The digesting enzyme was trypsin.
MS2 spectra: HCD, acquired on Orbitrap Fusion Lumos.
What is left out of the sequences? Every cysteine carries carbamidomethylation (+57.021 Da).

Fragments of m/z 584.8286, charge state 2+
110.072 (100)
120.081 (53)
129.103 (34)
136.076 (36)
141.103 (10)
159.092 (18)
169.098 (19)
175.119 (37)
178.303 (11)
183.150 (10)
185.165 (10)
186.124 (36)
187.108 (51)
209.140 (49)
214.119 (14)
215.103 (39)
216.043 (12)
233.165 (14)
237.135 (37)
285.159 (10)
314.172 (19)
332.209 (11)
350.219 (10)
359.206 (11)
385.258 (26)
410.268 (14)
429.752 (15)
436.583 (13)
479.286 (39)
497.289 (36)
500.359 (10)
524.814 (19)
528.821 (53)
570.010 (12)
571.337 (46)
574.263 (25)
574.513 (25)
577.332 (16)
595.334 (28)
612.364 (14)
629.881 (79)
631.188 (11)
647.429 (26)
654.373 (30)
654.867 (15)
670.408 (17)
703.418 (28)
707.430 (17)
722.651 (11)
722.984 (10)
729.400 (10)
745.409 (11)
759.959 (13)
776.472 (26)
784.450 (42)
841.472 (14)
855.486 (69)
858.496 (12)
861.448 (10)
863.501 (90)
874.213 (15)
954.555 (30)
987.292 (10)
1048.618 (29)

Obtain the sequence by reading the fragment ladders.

Precursor (2+) at m/z 584.8286: neutral mass 1167.643 Da.

y series, C-terminal residue first, counted from water plus a proton (19.018):
y1 175.119: +156.101 = R
y3 385.258: +210.139 = a gap that may be L/I + P (this step gives no order)
y4 571.337: +186.079 = W
y5 670.408: +99.071 = V
y6 784.450: +114.042 = N
y7 855.486: +71.036 = A
y8 954.555: +99.069 = V
MH+ minus the last y ion: 214.09 = a gap that may be D + V (this step gives no order)

For the b series, read from the N-terminus and start from a proton (1.007):
b2 215.103: +214.096 = a gap that may be D + V (this step gives no order)
b3 314.172: +99.069 = V

The steps fix {214.096}VANVW{210.139}R, where a mass stands for residues that they leave open.

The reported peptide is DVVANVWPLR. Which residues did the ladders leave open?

DV accounts for the 214.096 gap (calc. 214.095).
PL accounts for the 210.139 gap (calc. 210.137).
Peptide mass: 1167.640 Da (calculated).

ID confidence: 0.99
What each peak is: 855.49 is y7+, 187.11 is a2+, 571.34 is y4+, 784.45 is y6+, 215.10 is b2+, 175.12 is y1+, 954.56 is y8+, 385.26 is y3+, 314.17 is b3+, 159.09 is imm W, 670.41 is y5+, 285.16 is internal VAN